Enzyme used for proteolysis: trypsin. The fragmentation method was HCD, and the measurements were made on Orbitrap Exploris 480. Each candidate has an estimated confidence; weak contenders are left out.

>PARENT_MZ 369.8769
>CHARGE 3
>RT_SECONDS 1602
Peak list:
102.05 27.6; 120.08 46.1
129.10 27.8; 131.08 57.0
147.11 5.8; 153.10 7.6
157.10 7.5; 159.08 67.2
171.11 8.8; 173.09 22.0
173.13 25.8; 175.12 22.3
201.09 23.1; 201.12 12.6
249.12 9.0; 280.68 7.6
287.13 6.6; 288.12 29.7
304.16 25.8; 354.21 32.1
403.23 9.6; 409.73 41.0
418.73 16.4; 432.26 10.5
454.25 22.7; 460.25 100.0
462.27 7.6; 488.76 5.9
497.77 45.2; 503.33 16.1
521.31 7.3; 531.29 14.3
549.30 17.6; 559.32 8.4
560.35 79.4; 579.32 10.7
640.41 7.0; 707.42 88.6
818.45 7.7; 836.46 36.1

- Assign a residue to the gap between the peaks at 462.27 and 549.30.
  Here the gap is 87.03, a match for serine (S) with its residue mass of 87.03.

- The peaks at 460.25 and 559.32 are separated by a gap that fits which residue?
  Taking the difference yields 99.07, in agreement with valine (V), residue mass 99.07.

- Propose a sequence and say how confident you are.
  KVSFSVGVER [very high]

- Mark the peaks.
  {"y4": 460.25, "imm(F)": 120.08, "imm(E)": 102.05, "y2": 304.16, "y1": 175.12, "b5": 549.30, "b5-H2O": 531.29, "y3": 403.23, "y5": 559.32, "b4": 462.27, "a5": 521.31, "y2-NH3": 287.13}

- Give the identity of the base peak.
  m/z 460.25 = y4; the last 4 residues (GVER), charge 1+.

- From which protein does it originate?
  Large ribosomal subunit protein bL19 (rplS, A0A2A2UJQ7, Streptomyces albidoflavus), residues 63 to 72.

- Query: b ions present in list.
  b4 and b5.

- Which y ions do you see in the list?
  y1, y2, y3, y4 and y5.